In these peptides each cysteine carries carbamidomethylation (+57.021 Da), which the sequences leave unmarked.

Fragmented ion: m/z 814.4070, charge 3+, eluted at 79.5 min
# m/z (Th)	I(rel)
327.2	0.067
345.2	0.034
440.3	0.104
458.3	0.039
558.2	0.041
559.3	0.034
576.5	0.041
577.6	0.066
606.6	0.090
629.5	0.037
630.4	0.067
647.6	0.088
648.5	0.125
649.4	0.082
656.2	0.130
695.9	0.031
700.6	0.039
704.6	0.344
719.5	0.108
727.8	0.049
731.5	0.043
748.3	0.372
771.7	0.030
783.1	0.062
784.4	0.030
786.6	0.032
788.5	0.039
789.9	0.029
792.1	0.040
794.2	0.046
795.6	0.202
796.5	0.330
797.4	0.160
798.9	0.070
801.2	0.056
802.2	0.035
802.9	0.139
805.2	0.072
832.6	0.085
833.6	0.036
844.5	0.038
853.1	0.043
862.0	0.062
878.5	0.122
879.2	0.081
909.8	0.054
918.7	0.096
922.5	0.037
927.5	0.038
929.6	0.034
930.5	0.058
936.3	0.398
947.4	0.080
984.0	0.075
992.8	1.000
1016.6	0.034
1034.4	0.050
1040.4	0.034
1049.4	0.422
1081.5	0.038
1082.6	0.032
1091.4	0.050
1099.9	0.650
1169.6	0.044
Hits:
* NETIIDNFSPHQNVIIGSNGSGK (confidence 0.99)
Elemental formula: C104H165N31O37
Precursor mass error: +0.4 ppm
Share of listed intensity explained: 65%
Backbone bonds with an ion: 11 of 22
Protein: Structural maintenance of chromosomes protein 3 (SMC3, P47037)
Position in protein: 16-38
Protein's organism: Saccharomyces cerevisiae
Residues the ladder does not order: N1-E2, N7-F8, H11-V14, G17-K23
Fragment assignments:
m/z 327.2: b3-18
m/z 345.2: b3
m/z 440.3: b4-18
m/z 458.3: b4
m/z 606.6: y7
m/z 656.2: y13^2+
m/z 704.6: y14^2+
m/z 719.5: y8
m/z 748.3: y15^2+
m/z 796.5: b14-18^2+
m/z 832.6: y9
m/z 833.6: y9 isotope
m/z 862.0: b15^2+
m/z 878.5: y17^2+
m/z 918.7: b16^2+
m/z 929.6: b8-18
m/z 930.5: b8-17
m/z 936.3: y18^2+
m/z 992.8: y19^2+
m/z 1016.6: b9-18
m/z 1049.4: y20^2+
m/z 1099.9: y21^2+

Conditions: The biological material was derived from Saccharomyces cerevisiae. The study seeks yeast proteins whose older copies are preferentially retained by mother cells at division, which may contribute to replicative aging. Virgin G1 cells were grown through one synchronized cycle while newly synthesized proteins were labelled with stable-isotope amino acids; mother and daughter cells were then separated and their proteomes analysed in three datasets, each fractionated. Recorded for this sample: run type: fraction series; material: mother cells; time: one synchronized cell cycle from virgin G1 cells; fraction: 8. The peptides result from digestion with trypsin. MS instrument: LTQ Orbitrap. Fragments were measured at unit resolution, so match them within 0.5 m/z.